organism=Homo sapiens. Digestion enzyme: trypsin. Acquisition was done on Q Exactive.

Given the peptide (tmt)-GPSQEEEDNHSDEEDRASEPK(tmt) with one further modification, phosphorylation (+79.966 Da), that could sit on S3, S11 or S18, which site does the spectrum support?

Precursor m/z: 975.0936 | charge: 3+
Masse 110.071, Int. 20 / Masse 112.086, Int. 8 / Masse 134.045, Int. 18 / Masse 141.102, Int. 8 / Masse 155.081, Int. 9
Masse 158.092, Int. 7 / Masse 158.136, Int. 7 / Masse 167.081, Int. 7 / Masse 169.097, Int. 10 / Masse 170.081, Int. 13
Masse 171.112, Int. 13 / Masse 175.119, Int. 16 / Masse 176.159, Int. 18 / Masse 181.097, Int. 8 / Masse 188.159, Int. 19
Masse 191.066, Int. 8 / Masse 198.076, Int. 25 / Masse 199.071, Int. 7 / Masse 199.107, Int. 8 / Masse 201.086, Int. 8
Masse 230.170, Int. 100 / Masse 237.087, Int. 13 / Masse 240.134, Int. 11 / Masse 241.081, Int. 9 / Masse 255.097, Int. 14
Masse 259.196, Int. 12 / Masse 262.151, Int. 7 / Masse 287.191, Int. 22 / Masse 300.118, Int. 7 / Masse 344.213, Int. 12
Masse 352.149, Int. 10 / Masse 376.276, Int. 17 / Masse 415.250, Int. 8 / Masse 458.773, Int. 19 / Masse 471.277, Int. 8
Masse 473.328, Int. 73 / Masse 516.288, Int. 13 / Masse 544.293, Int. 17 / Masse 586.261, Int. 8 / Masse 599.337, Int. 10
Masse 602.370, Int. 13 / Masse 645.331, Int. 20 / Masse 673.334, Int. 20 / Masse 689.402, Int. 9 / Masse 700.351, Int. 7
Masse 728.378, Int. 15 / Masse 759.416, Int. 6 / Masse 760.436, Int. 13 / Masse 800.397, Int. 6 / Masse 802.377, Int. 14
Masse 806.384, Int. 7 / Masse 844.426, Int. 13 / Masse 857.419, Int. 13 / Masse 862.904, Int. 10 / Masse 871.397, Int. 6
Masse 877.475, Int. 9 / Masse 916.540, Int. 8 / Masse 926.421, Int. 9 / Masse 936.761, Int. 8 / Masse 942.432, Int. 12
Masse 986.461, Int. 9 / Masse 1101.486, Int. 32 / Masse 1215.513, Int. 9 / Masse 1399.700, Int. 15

The modification must be on S11, not on S18, to fit y6^2 at 458.773, y9^2 at 645.331 and y5 at 760.436. A fit to b5 at 728.378, b6 at 857.419 and b8 at 1101.486 is obtained with S11 and not with S3. The answer is S11, corresponding to (tmt)-GPSQEEEDNHS(ph)DEEDRASEPK(tmt).

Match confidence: very strong
Fragment assignments: 110.07 imm H | 112.09 imm R-NH3 | 230.17 intact tag | 259.20 a1 | 287.19 b1 | 376.28 y1 | 458.77 y6^2 | 471.28 b3 | 473.33 y2 | 516.29 y7^2 | 599.34 b4 | 602.37 y3 | 645.33 y9^2 | 689.40 y4 | 728.38 b5 | 760.44 y5 | 857.42 b6 | 862.90 y13-H3PO4^2 | 916.54 y6 | 942.43 precursor-H3PO4^3 | 986.46 b7 | 1101.49 b8